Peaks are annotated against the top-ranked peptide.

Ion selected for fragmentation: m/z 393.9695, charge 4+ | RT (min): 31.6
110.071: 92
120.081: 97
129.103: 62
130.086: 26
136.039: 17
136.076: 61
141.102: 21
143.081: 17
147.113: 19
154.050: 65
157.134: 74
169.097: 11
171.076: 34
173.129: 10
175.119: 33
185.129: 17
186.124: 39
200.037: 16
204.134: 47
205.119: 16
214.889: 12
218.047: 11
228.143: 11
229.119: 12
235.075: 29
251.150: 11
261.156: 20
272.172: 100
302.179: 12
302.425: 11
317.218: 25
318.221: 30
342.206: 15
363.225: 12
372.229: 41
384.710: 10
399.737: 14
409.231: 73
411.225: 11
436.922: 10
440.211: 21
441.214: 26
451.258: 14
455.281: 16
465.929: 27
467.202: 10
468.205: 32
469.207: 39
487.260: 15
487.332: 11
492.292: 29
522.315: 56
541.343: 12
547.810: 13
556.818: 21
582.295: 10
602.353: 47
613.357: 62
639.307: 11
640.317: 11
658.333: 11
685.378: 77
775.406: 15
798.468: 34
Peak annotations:
y1 +R	175.119
y2 +P	272.172
y3 +H	409.231
y3^2	205.119
y4 +I	522.315
y5 +Y	685.378
y6 +I	798.468
y6^2	399.737
y7^2 +K[Carbamidomethyl]	492.292
y8^2 +E	556.818
y9^2 +L	613.357
y11^3 +SM[Oxidation]	487.260
b6	775.406
y8-18^2	547.810
a2	173.129
immonium H	110.071
immonium Y	136.076
Assignment: ISM[Oxidation]LEK[Carbamidomethyl]IYIHPR
Certainty: 0.90
PTMs: oxidation on M3 and carbamidomethylation on K6
Molecular formula: C71H117N19O19S
Mass error: -0.3 ppm
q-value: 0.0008
Organism: Homo sapiens
Precursor neutral mass: 1571.849 Da

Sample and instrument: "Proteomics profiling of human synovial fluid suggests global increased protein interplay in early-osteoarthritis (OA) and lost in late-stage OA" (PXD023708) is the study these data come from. Source organism: Homo sapiens. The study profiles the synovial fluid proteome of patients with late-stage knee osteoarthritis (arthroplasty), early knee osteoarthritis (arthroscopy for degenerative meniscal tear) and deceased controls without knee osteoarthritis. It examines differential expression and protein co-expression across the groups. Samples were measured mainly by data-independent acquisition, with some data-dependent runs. The sample: material: synovial fluid; clinical group: knee osteoarthritis. Proteins were cut into peptides with trypsin. Setup: Q Exactive HF-X, HCD.